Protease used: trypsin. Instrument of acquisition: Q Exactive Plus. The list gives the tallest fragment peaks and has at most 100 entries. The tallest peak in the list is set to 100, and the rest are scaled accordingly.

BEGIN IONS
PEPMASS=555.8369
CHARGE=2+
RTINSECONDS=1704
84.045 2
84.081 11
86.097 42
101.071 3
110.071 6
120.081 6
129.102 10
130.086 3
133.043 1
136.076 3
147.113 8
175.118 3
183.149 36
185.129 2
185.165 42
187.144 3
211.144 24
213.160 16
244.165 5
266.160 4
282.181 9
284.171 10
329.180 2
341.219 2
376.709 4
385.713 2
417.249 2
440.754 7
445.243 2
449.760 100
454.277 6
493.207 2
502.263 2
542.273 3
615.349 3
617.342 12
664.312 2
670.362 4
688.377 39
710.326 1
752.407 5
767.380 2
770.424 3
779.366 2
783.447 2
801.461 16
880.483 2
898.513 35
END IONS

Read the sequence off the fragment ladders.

The precursor's neutral mass is 1109.659 Da, given m/z 555.8369 and charge 2+.

y ladder (C-terminus first), start = water + proton (19.018):
y1 147.113: +128.095 = K
y2 284.171: +137.058 = H
y4 454.277: +170.106 = perhaps A + V, or G + L/I (order unknown)
y5 617.342: +163.065 = Y
y6 688.377: +71.035 = A
y7 801.461: +113.084 = L/I
y8 898.513: +97.052 = P
Final y -> MH+: 212.15 = perhaps L/I + V (order unknown)

Reading, N- to C-terminus: {212.15}PLAY{170.106}HK (unresolved stretches are given as masses). I and L are not distinguished.

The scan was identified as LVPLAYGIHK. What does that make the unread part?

LV accounts for the 212.15 gap (calc. 212.152).
GI accounts for the 170.106 gap (calc. 170.106).
The whole peptide comes to 1109.660 Da, against 1109.659 measured.

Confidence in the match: very strong
Peak assignments:
- 84.081: immonium K-17
- 86.097: immonium L/I
- 110.071: immonium H
- 129.102: y1-18
- 130.086: y1-17
- 136.076: immonium Y
- 147.113: y1
- 183.149: internal PL-28
- 185.129: internal LA
- 185.165: a2
- 211.144: internal PL
- 213.160: b2
- 266.160: y2-18
- 282.181: internal PLA
- 284.171: y2
- 445.243: internal PLAY
- 449.760: y8^2+
- 454.277: y4
- 502.263: internal PLAYG
- 615.349: internal PLAYGI
- 617.342: y5
- 688.377: y6
- 801.461: y7
- 898.513: y8